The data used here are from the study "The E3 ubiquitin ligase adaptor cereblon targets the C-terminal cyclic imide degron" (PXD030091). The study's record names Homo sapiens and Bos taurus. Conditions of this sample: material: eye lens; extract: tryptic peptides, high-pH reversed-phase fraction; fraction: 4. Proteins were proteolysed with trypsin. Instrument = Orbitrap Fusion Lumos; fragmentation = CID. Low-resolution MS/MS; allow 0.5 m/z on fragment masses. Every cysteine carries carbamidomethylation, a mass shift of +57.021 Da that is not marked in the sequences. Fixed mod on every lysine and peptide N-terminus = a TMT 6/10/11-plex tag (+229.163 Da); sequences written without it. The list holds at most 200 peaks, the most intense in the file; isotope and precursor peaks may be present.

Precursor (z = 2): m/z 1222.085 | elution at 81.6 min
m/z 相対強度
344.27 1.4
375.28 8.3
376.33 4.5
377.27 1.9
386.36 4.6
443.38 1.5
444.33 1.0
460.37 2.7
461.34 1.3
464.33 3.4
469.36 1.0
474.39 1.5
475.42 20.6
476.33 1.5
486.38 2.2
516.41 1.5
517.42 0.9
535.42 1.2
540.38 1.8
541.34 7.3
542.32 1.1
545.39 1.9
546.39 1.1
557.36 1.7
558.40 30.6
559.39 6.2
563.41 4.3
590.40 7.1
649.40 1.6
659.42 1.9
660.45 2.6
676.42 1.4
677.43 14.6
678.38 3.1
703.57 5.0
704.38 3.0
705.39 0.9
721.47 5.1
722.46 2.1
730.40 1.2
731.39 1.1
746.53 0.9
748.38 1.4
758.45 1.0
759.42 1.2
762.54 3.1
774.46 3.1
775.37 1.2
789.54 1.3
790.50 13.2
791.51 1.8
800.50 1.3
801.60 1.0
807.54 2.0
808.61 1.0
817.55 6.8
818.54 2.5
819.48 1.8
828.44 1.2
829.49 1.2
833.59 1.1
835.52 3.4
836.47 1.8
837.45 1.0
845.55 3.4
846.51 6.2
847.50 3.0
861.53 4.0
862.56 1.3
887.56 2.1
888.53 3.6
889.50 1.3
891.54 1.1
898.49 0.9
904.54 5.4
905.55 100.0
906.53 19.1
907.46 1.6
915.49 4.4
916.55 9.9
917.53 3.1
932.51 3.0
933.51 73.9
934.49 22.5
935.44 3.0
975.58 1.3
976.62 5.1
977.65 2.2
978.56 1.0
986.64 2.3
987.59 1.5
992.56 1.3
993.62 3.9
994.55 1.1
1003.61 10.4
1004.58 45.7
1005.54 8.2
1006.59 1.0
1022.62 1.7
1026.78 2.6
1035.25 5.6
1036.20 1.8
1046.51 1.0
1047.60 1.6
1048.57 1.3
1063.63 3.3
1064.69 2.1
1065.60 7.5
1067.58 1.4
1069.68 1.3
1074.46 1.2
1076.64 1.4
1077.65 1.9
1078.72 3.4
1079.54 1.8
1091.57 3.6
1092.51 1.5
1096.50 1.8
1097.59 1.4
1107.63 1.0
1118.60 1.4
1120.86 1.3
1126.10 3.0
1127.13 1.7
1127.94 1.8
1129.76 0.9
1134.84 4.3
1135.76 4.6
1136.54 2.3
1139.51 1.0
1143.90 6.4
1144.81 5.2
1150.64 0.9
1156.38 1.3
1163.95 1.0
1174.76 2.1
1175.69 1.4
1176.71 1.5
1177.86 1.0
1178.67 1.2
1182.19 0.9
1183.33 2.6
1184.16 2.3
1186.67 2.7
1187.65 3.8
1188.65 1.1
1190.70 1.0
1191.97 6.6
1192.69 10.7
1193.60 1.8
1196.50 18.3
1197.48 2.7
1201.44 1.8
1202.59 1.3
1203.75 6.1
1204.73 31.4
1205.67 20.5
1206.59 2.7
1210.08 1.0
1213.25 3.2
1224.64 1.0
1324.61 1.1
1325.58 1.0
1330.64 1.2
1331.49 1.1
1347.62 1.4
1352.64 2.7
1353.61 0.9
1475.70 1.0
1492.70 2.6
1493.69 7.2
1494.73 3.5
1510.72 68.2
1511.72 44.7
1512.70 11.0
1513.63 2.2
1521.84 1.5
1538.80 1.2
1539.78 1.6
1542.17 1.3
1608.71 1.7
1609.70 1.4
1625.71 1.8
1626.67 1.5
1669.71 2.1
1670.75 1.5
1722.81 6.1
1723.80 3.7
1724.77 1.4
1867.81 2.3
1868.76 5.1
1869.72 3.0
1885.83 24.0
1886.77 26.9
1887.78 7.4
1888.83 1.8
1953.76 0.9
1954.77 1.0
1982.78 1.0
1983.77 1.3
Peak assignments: 905.55: y8, 933.51: b6, 1510.72: y12, 1511.72: y12 isotope, 558.40: b3, 1886.77: y15 isotope, 1885.83: y15, 934.49: b6 isotope, 906.53: y8 isotope, 1196.50: a8, 790.50: a5, 916.55: b6-NH3, 375.28: y3, 541.34: b3-NH3, 1493.69: y12-NH3, 559.39: b3 isotope, 1722.81: y14, 721.47: b4, 386.36: b1, 915.49: b6-H2O, 1723.80: y14 isotope, 888.53: y8-NH3, 1091.57: y9, 1494.73: y12-NH3 isotope, 1213.25: prec-H2O++, 774.46: y7, 917.53: b6-NH3 isotope, 1352.64: b9, 1492.70: y12-H2O, 1867.81: y15-H2O, 1669.71: b11, 722.46: b4 isotope, 887.56: y8-H2O, 1670.75: b11 isotope, 1092.51: y9 isotope, 889.50: y8-NH3 isotope, 775.37: y7 isotope, 542.32: b3-NH3 isotope, 1353.61: b9 isotope
Sequence: RGDYPDYQQWMGLNDSIR 99%
Theoretical neutral mass: 2442.1589 Da
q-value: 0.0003